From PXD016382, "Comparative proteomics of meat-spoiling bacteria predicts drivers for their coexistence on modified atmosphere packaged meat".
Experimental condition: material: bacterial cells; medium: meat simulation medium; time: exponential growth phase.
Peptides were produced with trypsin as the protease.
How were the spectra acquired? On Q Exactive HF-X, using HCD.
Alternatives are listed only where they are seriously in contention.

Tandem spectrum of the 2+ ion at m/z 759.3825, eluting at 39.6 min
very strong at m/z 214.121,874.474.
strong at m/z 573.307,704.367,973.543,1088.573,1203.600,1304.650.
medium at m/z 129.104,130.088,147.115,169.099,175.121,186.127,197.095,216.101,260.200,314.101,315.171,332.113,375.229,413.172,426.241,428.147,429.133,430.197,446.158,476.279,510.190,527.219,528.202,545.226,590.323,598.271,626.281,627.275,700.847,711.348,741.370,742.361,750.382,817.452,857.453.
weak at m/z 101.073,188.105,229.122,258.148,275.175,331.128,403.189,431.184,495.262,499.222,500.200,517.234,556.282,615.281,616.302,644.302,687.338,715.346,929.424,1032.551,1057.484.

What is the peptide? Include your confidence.
VNTDDVGLNNTDIK - firm, 98%

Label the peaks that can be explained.
- y1-H2O, 129.104
- y1-NH3, 130.088
- y1, 147.115
- a2, 186.127
- internal NT-CO, 188.105
- b2-NH3, 197.095
- b2, 214.121
- internal NT, 216.101
- internal DI, 229.122
- y2, 260.200
- internal TDD-H2O, 314.101
- b3, 315.171
- internal NTD, 331.128
- internal TDD, 332.113
- y3, 375.229
- b4-NH3, 413.172
- b4, 430.197
- internal TDDV, 431.184
- internal NTDD, 446.158
- y4, 476.279
- a5, 517.234
- b5-H2O, 527.219
- b5-NH3, 528.202
- b5, 545.226
- y5, 590.323
- a6, 616.302
- b6-H2O, 626.281
- b6-NH3, 627.275
- b6, 644.302
- y6-NH3, 687.338
- y13-H2O(2+), 700.847
- y6, 704.367
- p-H2O(2+), 750.382
- y7, 817.452
- y8-NH3, 857.453
- y8, 874.474
- y9, 973.543
- y10, 1088.573
- y11, 1203.600
- y12, 1304.650

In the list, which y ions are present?
y1, y2, y3, y4, y5, y6, y7, y8, y9, y10, y11 and y12.

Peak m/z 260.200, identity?
The peak at m/z 260.200 is assigned to y2, which represents the last 2 residues (IK), charge 1+.